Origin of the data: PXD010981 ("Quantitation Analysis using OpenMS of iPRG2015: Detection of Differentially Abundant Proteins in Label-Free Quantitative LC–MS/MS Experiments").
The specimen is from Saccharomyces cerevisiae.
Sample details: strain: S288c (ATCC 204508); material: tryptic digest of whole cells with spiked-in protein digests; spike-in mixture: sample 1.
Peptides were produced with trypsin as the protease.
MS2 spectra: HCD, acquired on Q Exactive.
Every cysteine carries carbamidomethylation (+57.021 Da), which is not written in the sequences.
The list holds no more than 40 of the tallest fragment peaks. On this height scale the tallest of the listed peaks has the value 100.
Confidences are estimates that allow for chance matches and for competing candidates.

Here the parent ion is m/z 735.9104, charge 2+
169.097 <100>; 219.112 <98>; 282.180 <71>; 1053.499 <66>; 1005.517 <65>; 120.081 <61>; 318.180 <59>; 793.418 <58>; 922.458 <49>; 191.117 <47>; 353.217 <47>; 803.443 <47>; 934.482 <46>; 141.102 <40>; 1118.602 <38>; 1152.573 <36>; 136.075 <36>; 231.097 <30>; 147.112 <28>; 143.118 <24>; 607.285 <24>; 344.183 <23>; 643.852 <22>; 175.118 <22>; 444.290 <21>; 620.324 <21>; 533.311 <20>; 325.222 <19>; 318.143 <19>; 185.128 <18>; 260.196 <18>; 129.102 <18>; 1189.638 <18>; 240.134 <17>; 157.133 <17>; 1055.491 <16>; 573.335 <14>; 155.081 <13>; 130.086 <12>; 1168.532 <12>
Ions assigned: y1-H2O+ 129.102 | y1-NH3+ 130.086 | y1+ 147.112 | a2+ 157.133 | b2+ 185.128 | internal APA 240.134 | y2+ 260.196 | b3+ 282.180 | a4+ 325.222 | b4+ 353.217 | y4+ 533.311 | y12++ 643.852 | y7+ 803.443 | y8+ 934.482 | y9+ 1005.517 | y10+ 1118.602 | y11+ 1189.638
Top hit: IAPALAMGNVCILK 99%
Monoisotopic mass: 1469.8098 Da; Explained intensity: 37%; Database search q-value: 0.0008; Protein: Magnesium-activated aldehyde dehydrogenase, cytosolic (ALD6, P54115); Taxon: Saccharomyces cerevisiae; Neutral mass: 1469.806 Da; Order not shown by the fragments: I1-A2, G8-V10, C11-I12